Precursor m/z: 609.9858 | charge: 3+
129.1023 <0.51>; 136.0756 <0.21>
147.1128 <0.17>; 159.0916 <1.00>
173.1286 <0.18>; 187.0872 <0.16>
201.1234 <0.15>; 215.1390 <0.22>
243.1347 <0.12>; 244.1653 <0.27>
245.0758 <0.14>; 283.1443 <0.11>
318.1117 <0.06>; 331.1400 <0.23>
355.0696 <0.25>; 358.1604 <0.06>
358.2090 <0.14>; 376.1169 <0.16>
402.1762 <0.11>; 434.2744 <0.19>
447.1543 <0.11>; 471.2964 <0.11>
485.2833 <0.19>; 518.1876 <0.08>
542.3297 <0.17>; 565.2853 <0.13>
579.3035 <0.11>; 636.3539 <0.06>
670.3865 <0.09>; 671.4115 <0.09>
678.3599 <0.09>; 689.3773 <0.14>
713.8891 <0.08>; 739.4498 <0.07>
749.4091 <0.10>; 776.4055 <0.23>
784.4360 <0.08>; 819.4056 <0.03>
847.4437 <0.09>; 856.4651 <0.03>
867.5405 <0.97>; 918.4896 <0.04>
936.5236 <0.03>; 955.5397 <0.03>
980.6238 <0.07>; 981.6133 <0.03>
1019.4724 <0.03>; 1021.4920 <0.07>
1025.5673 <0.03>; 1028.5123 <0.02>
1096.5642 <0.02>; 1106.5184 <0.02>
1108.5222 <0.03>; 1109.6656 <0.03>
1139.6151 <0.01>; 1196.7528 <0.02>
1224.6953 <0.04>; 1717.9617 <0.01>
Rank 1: SGWAAMDEIPVLRPSAK
Match confidence: high, 99%
Calculated monoisotopic mass: 1826.9349 Da
Precursor mass error: +0.4 ppm
Explained intensity: 56%
Bonds covered: 7 of 16
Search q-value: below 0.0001
Protein match: Protein Jumonji (Jarid2, Q62315)
Order taken from the database: S1-W3, A5-M6, P10-A16
Fragment matches:
129.1023: y1-H2O
147.1128: y1
159.0916: imm(W)
201.1234: y2-NH3
215.1390: int. EI-CO
243.1347: int. EI
245.0758: int. DE
318.1117: int. AMD
331.1400: b3
358.1604: int. DEI
376.1169: int. MDE
402.1762: b4
434.2744: y8 2+
447.1543: int. AMDE
713.8891: y13 2+
749.4091: y14 2+
867.5405: y8
980.6238: y9
1109.6656: y10
1224.6953: y11

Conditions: The sample originates from Mus musculus. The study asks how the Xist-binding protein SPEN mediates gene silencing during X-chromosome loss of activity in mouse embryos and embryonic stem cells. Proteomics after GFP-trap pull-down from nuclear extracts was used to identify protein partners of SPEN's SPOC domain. Recorded for this sample: material: nuclear extract; extract: GFP-trap immunoprecipitate. Digestion: trypsin. Instrument used: Q Exactive HF-X. Fragmentation used: HCD.